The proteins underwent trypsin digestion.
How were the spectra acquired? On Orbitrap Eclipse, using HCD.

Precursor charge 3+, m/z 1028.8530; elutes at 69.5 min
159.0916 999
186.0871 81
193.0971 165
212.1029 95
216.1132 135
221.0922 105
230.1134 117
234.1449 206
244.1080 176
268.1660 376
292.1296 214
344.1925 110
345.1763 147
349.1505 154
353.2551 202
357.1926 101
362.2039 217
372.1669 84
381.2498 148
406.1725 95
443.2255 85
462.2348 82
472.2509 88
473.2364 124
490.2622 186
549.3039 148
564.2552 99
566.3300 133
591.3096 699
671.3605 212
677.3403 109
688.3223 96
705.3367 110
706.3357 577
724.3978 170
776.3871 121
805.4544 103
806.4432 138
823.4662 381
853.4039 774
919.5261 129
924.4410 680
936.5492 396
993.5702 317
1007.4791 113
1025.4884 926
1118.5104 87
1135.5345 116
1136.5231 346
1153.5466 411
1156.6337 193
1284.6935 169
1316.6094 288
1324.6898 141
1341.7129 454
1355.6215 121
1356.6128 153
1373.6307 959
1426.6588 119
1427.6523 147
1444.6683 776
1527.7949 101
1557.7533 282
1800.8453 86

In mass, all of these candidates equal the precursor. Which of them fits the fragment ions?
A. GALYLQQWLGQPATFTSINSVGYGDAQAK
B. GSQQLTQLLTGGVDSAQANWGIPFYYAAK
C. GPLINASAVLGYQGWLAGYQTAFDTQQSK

Final answer: C, GPLINASAVLGYQGWLAGYQTAFDTQQSK. Counting the matched b and y ions gives 2 for A, 0 for B and 25 for C.

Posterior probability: 0.99
What each peak is:
W immonium: 159.0916
int. NA: 186.0871
int. GY-CO: 193.0971
int. QT-H2O: 212.1029
int. GW-CO: 216.1132
int. GY: 221.0922
int. QT: 230.1134
y2: 234.1449
int. GW: 244.1080
b3: 268.1660
int. YQ: 292.1296
y3-H2O: 344.1925
y3-NH3: 345.1763
int. GYQ: 349.1505
a4: 353.2551
int. GWL: 357.1926
y3: 362.2039
int. QGW: 372.1669
b4: 381.2498
int. GYQG: 406.1725
int. LGYQ: 462.2348
y4-H2O: 472.2509
y4-NH3: 473.2364
y4: 490.2622
b6-NH3: 549.3039
b6: 566.3300
y5: 591.3096
y6-H2O: 688.3223
y6: 706.3357
b8: 724.3978
b9-H2O: 805.4544
b9-NH3: 806.4432
b9: 823.4662
y7: 853.4039
b10-NH3: 919.5261
y8: 924.4410
b10: 936.5492
b11: 993.5702
y9-H2O: 1007.4791
y9: 1025.4884
y10-H2O: 1135.5345
y10-NH3: 1136.5231
y10: 1153.5466
b12: 1156.6337
b13: 1284.6935
y11: 1316.6094
b14-NH3: 1324.6898
b14: 1341.7129
y12-H2O: 1355.6215
y12-NH3: 1356.6128
y12: 1373.6307
y13-H2O: 1426.6588
y13-NH3: 1427.6523
y13: 1444.6683
b15: 1527.7949
y14: 1557.7533
y16: 1800.8453